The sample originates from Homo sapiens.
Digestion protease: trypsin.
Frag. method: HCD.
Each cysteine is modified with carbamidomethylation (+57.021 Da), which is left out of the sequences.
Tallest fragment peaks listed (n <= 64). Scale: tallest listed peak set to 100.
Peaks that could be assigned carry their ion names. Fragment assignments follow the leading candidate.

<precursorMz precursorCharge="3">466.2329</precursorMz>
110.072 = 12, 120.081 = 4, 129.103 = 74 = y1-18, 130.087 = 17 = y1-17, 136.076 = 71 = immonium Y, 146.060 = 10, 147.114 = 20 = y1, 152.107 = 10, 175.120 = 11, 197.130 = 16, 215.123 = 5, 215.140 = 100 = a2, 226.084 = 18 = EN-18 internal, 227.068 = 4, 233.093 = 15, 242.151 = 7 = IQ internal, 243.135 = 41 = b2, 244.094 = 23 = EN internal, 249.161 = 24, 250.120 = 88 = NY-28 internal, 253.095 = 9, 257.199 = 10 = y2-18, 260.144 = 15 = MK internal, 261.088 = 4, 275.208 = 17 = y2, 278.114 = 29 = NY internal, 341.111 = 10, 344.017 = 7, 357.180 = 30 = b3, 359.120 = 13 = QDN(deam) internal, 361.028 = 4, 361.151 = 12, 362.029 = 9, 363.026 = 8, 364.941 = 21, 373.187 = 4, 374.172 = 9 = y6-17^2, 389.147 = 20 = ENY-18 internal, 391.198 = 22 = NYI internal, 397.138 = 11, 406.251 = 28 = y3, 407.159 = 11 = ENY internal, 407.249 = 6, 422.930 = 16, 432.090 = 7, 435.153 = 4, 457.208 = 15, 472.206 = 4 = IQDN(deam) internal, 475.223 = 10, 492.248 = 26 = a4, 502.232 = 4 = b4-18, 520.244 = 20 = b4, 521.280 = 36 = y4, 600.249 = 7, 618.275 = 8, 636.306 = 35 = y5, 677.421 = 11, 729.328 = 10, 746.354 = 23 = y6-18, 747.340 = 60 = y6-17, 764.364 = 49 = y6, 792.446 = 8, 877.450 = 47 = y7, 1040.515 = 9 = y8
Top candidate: LENYIQDN(deam)MKK (prob. 0.99)
Calculated monoisotopic mass: 1395.6704 Da; Matched intensity: 76%; Source protein: Angiopoietin-2 (ANGPT2, O15123); Position in protein: 97-107; Taxon: Homo sapiens; Order not shown by the fragments: L1-E2